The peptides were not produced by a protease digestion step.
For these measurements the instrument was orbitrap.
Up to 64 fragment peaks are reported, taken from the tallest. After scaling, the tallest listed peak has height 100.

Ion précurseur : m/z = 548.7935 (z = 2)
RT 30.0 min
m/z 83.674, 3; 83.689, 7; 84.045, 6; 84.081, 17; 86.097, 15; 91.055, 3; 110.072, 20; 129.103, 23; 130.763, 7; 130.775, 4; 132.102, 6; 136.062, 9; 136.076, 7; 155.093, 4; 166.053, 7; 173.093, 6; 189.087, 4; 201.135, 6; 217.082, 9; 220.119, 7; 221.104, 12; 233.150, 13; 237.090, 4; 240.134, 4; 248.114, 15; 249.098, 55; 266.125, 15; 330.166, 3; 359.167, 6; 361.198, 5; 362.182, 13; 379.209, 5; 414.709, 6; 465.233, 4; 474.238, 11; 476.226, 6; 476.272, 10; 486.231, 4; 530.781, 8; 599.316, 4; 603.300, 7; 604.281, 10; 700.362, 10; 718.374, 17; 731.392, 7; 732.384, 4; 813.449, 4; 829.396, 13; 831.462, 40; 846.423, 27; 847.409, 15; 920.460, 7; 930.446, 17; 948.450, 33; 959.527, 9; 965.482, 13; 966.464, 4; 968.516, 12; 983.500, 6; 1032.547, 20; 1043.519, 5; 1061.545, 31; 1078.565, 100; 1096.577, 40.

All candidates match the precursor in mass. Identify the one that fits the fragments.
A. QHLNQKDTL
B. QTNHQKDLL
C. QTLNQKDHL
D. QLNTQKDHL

A, peptide QHLNQKDTL. A count of matched b and y ions gives 9 for A, 3 for B, 4 for C and 4 for D.

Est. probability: 0.99
Assignments: 84.045 = immonium Q-NH3 | 84.081 = immonium K-NH3 | 86.097 = immonium L/I | 110.072 = immonium H | 132.102 = y_1 | 189.087 = internal DT-CO | 217.082 = internal DT | 233.150 = y_2 | 248.114 = b_2-H2O | 249.098 = b_2-NH3 | 266.125 = b_2 | 330.166 = y_3-H2O | 361.198 = b_3-H2O | 362.182 = b_3-NH3 | 379.209 = b_3 | 474.238 = b_8-H2O++ | 476.226 = b_4-NH3 | 476.272 = y_4 | 486.231 = internal NQKD | 603.300 = b_5-H2O | 604.281 = b_5-NH3 | 700.362 = y_6-H2O | 718.374 = y_6 | 731.392 = b_6-H2O | 732.384 = b_6-NH3 | 813.449 = y_7-H2O | 831.462 = y_7 | 846.423 = b_7-H2O | 847.409 = b_7-NH3 | 948.450 = b_8-NH3 | 965.482 = b_8 | 968.516 = y_8 | 1096.577 = parent